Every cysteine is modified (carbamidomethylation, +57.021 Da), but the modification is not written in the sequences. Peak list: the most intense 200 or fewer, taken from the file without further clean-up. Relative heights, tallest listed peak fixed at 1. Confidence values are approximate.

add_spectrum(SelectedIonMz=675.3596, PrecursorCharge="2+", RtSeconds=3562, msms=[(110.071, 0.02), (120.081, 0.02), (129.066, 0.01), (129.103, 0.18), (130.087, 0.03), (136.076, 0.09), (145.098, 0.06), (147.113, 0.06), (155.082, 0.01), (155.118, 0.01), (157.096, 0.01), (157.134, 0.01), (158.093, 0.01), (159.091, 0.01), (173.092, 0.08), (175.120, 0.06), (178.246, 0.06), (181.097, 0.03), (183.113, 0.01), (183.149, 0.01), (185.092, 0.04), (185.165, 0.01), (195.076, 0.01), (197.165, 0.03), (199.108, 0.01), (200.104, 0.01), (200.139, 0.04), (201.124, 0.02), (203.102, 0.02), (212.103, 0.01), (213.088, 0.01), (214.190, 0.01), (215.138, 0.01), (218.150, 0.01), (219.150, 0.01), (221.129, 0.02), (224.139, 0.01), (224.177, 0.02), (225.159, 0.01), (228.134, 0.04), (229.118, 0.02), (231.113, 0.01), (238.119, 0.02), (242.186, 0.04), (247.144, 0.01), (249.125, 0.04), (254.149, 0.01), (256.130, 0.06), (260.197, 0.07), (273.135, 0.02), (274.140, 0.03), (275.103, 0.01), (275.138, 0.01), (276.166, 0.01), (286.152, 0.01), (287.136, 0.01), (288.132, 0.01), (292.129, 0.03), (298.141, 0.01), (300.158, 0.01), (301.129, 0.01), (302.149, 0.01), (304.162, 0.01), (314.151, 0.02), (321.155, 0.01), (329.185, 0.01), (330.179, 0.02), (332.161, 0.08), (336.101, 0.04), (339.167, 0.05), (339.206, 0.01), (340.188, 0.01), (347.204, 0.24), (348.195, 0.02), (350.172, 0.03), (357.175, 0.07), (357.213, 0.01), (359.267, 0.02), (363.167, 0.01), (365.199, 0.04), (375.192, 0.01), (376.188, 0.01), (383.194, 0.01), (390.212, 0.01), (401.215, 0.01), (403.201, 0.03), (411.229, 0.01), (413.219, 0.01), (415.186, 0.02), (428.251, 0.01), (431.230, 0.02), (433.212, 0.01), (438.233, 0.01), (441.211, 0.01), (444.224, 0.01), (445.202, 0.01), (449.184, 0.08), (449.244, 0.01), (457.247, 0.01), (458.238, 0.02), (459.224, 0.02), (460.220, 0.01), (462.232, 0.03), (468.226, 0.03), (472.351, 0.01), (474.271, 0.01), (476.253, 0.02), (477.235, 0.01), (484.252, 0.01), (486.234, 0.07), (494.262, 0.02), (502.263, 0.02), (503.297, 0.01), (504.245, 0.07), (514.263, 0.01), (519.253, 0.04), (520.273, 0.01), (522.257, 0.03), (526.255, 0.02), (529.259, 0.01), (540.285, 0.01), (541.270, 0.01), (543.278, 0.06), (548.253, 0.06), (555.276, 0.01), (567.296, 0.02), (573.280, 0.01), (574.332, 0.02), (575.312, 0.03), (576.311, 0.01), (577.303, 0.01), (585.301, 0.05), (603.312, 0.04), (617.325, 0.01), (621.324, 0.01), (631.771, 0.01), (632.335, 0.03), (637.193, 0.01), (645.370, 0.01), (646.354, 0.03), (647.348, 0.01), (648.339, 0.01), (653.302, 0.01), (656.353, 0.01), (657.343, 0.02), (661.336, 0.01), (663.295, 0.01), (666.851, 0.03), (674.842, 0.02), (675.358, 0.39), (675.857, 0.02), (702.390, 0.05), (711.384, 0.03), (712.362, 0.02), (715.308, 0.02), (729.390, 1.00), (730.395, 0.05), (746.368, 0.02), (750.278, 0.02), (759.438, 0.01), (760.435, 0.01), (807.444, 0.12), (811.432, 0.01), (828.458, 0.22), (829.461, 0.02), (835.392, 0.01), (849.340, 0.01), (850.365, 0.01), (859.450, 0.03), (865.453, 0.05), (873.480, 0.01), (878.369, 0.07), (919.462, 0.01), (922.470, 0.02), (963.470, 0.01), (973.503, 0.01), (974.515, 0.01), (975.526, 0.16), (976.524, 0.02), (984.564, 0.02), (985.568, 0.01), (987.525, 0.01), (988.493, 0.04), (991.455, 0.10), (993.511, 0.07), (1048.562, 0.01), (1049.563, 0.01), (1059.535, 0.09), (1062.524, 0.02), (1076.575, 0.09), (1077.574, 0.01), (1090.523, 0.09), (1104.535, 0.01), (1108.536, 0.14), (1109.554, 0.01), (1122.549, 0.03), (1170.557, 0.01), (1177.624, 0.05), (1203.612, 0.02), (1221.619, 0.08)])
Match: TATTFVPLGN(deam)ATR
Assignment confidence: 99%
Formula: C59H96N16O20
Share of listed intensity explained: 50%
Bond coverage: 11 of 12
Observed mass: 1348.705 Da
Order not shown by the fragments: T1-A2
Annotation: 729.390 y7, 675.358 parent^2+, 347.204 y3, 828.458 y8, 975.526 y9, 1076.575 y10, 173.092 b2, 332.161 int(TTF-H2O), 504.245 b5-H2O, 357.175 b4-H2O, 145.098 a2, 175.120 y1, 256.130 b3-H2O, 1177.624 y11, 730.395 y7 isotope, 365.199 y7^2+, 185.092 int(TT-H2O), 603.312 b6-H2O, 249.125 int(TF), 519.253 y5, 274.140 b3, 350.172 int(TTF), 711.384 y7-H2O, 462.232 y4, 632.335 y6, 522.257 b5, 666.851 parent-NH3^2+, 120.081 Imm-F, 203.102 int(TT), 712.362 y7-NH3, 221.129 int(TF-CO), 976.524 y9 isotope, 330.179 y3-NH3, 348.195 int(TFV), 675.857 parent^2+ isotope, 494.262 a5, 829.461 y8 isotope, 219.150 int(FV-CO), 444.224 y4-H2O, 247.144 int(FV), 621.324 b6, 231.113 int(TF-H2O), 276.166 y2, 158.093 y1-NH3, 155.082 b2-H2O, 375.192 b4, 445.202 y4-NH3, 383.194 int(PLGN(deam)), 555.276 int(PLGN(deam)AT), 811.432 y8-NH3, 1077.574 y10 isotope

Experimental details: The sample analysed here came from Moorella thermoacetica ATCC 39073. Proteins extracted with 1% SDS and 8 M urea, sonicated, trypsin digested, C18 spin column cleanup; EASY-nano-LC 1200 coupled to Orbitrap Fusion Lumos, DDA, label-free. Conditions of this sample: strain: ATCC 39073. Proteins were cut into peptides with trypsin. Spectra from Orbitrap Fusion Lumos, fragmentation method HCD.